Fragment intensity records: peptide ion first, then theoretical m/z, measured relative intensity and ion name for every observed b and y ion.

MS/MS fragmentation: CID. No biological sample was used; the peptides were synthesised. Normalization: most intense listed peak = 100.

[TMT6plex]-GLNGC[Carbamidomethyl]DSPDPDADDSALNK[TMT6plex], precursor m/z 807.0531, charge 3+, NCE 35
287.192 2 b1
376.276 35 y1
381.240 2 y5^2
400.276 6 b2
490.319 100 y2
496.267 4 y7^2
514.319 23 b3
531.785 4 y8^2
571.340 4 b4
603.403 88 y3
637.825 69 y10^2
674.440 25 y4
695.338 2 y11^2
731.371 12 b5
743.865 48 y12^2
761.472 21 y5
787.381 12 y13^2
844.894 4 y14^2
846.398 27 b6
876.499 15 y6
933.430 67 b7
953.420 10 y16^2
991.526 17 y7
1030.483 4 b8
1062.563 4 y8
1066.984 2 y18^2
1145.509 71 b9
1274.643 4 y10
1357.589 6 b11
1428.626 6 b12
1543.653 2 b13

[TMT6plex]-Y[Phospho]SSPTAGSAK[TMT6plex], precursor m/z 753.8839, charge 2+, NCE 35
376.276 40 y1
447.313 9 y2
473.200 26 b1
474.272 4 y8^2
517.788 1 y9^2
534.345 8 y3
560.232 7 b2
591.366 28 y4
647.264 15 b3
662.403 15 y5
744.317 100 b4
763.451 5 y6
845.364 4 b5
860.504 43 y7
916.401 4 b6
947.536 14 y8
973.423 8 b7
1034.568 19 y9
1060.455 2 b8
1131.492 6 b9

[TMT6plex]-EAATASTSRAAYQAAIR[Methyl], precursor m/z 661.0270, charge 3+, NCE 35
189.135 3 y1
359.213 6 b1
373.256 2 y3
430.250 6 b2
444.293 6 y4
501.287 9 b3
517.299 2 y9^2
552.796 14 b9^2
560.815 3 y10^2
572.352 9 y5
588.315 4 b10^2
602.335 12 b4
611.339 3 y11^2
623.833 12 b11^2
654.855 14 y12^2
673.372 9 b5
690.373 5 y13^2
705.365 8 b12^2
735.415 13 y6
740.897 7 y14^2
760.404 9 b6
769.394 26 b13^2
776.416 11 y15^2
804.913 25 b14^2
806.452 13 y7
811.934 31 y16^2
840.431 100 b15^2
861.452 3 b7
877.489 21 y8
896.973 41 b16^2
948.484 2 b8

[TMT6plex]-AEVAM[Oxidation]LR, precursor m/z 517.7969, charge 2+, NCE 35
175.119 38 y1
253.641 3 y4^2
288.203 18 y2
301.207 29 b1
430.250 100 b2
435.238 3 y3
506.276 12 y4
529.318 32 b3
600.355 74 b4
605.344 50 y5
734.387 31 y6
747.391 85 b5
860.475 44 b6

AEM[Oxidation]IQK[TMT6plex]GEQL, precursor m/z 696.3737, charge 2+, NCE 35
260.160 10 y2
348.122 17 b3
389.203 5 y3
402.245 1 y5^2
446.225 15 y4
461.206 12 b4
466.274 2 y6^2
473.765 10 b6^2
502.276 5 b7^2
522.816 4 y7^2
566.797 24 b8^2
589.265 16 b5
596.334 31 y8^2
630.826 100 b9^2
660.855 6 y9^2
803.482 36 y5
931.541 28 y6
946.523 55 b6
1003.544 8 b7
1044.625 11 y7
1132.587 41 b8

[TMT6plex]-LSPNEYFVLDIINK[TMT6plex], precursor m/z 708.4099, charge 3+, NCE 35
343.254 5 b1
358.747 3 y4^2
376.276 36 y1
416.260 3 y5^2
430.286 3 b2
472.803 19 y6^2
490.319 100 y2
522.337 3 y7^2
527.339 1 b3
595.871 3 y8^2
603.403 92 y3
641.382 8 b4
677.403 8 y9^2
716.487 9 y4
741.924 3 y10^2
770.425 9 b5
798.945 16 y11^2
831.514 17 y5
847.472 1 y12^2
890.988 1 y13^2
933.488 23 b6
944.598 7 y6
1043.666 1 y7
1080.556 20 b7
1179.625 11 b8
1292.709 3 b9
1407.736 7 b10

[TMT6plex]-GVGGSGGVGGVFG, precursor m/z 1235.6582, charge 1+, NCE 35
386.260 5 b2
443.282 5 b3
500.303 9 b4
587.335 14 b5
592.309 2 y7
644.357 15 b6
701.378 39 b7
736.362 1 y9
800.446 43 b8
850.405 3 y11
857.468 29 b9
914.489 66 b10
949.474 1 y12
1013.558 100 b11
1160.626 68 b12

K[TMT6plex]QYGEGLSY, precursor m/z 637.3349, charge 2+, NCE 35
182.081 1 y1
269.113 19 y2
382.197 2 y3
439.219 7 y4
446.740 2 b6^2
486.324 14 b2
503.282 37 b7^2
546.798 100 b8^2
568.261 3 y5
625.283 5 y6
649.387 7 b3
706.409 3 b4
788.346 9 y7
835.451 13 b5
892.473 5 b6
1005.557 34 b7
1092.589 1 b8

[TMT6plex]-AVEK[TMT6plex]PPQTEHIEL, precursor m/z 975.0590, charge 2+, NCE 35
301.207 2 b1
400.276 3 b2
511.287 3 y4
529.318 9 b3
604.874 3 b7^2
655.398 3 b8^2
710.904 5 y10^2
719.919 26 b9^2
741.378 1 y6
775.425 2 y11^2
788.448 100 b10^2
824.959 2 y12^2
844.990 61 b11^2
869.436 1 y7
886.576 43 b4
909.512 71 b12^2
983.629 1 b5
1063.542 29 y9
1208.740 5 b7
1309.788 2 b8
1420.800 7 y10
1438.831 10 b9
1549.842 2 y11
1648.911 2 y12

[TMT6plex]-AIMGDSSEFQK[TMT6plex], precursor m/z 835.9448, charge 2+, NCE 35
301.207 19 b1
376.276 16 y1
414.291 29 b2
504.334 11 y2
545.332 19 b3
602.353 12 b4
651.403 29 y3
685.845 1 y10^2
717.380 95 b5
780.445 8 y4
804.412 25 b6
867.477 13 y5
891.444 5 b7
954.509 100 y6
1020.487 21 b8
1069.536 12 y7
1126.558 43 y8
1167.555 8 b9
1257.598 42 y9
1295.614 13 b10
1370.682 17 y10